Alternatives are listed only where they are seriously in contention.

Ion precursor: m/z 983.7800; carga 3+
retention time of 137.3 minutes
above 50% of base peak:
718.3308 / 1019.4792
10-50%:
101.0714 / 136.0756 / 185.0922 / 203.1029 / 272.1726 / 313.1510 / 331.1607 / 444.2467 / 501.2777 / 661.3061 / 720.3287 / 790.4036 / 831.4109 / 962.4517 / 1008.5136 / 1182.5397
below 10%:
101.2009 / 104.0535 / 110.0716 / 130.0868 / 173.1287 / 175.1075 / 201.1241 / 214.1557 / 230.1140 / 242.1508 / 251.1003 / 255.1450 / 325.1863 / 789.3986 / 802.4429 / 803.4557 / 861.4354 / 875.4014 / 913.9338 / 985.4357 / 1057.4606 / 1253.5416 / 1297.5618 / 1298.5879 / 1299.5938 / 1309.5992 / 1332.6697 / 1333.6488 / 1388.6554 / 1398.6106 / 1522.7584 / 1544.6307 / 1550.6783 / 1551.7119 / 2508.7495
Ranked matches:
1) TTQLTQYLHEDGYTDYGMIGC(+57.02)TQPR with an M+1 precursor: fairly confident
2) TTQLTQ(+0.98)YLHEDGYTDYGMIGC(+57.02)TQPR: doubtful
A deamidated peptide is hard to tell from a heavier isotope of the unmodified one.
Calculated monoisotopic mass: 2947.3117 Da
Backbone bonds with an ion: 13 of 24
Protein match: Pre-mRNA-splicing factor ATP-dependent RNA helicase PRP16 (DHX38, Q92620)
Location: 562-586
Taxon: Homo sapiens
Residues whose order the peaks leave open: T5-Y13, T22-Q23, P24-R25
Peak labels for the first candidate: 101.0714 -> Imm-Q | 104.0535 -> Imm-M | 110.0716 -> Imm-H | 136.0756 -> Imm-Y | 175.1075 -> a2 | 185.0922 -> b2-H2O | 203.1029 -> b2 | 214.1557 -> int QL-CO | 230.1140 -> int TQ | 242.1508 -> int QL | 255.1450 -> y2-NH3 | 272.1726 -> y2 | 313.1510 -> b3-H2O | 331.1607 -> b3 | 444.2467 -> b4 | 501.2777 -> y4 | 661.3061 -> y5 | 718.3308 -> y6 | 831.4109 -> y7 | 962.4517 -> y8 | 985.4357 -> b17-NH3++ | 1019.4792 -> y9 | 1182.5397 -> y10 | 1297.5618 -> y11 | 1309.5992 -> y22++ | 1398.6106 -> y12 | 1544.6307 -> y13-NH3

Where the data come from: The sample was taken from Homo sapiens. The sample: strain: MCF7; material: cell line. Proteolysis: trypsin. How were the ions fragmented? By HCD.